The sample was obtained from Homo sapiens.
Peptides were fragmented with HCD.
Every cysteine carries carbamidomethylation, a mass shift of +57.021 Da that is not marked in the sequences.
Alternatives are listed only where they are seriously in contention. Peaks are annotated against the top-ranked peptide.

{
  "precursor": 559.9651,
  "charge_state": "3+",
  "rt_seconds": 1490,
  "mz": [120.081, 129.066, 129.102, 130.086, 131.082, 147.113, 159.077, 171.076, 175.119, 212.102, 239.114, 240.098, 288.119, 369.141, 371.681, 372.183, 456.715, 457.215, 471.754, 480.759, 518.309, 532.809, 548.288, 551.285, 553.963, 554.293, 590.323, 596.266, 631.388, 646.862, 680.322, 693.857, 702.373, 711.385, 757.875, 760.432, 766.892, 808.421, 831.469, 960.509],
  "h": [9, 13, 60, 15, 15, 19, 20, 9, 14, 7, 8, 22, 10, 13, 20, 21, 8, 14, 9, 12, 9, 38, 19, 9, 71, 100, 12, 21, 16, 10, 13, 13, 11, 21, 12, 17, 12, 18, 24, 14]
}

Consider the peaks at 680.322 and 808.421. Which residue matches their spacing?
The peaks are 128.099 apart, matching lysine (K) with residue mass 128.095.

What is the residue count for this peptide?
It contains 13 residues.

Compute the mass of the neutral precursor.
1676.873 Da, calculated as (m/z − 1.00728) × 3.

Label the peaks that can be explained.
y1 +K at 147.113; y4 +EFQ at 551.285; y5 +E at 680.322; y6 +K at 808.421; y8++ +KK at 532.809; y9++ +D at 590.323; y10++ +L at 646.862; y11++ +E at 711.385; y1-H2O at 129.102; y1-NH3 at 130.086; b2-H2O at 239.114; b2-NH3 at 240.098; b3-NH3 at 369.141; b5-H2O at 596.266; b11-NH3++ at 693.857; b12-NH3++ at 757.875; prec-H2O+++ at 553.963; prec-NH3+++ at 554.293; immonium F at 120.081

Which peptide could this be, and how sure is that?
QQELDKKKEEFQK [99%]

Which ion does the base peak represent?
Ion: prec-NH3+++. m/z: 554.293. Corresponds to the whole peptide after loss of ammonia.

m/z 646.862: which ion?
Peak m/z 646.862 -> y10++: the last 10 residues (LDKKKEEFQK), charge 2+.

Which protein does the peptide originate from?
Protein ERGIC-53 (LMAN1, P49257), residues 297 to 309.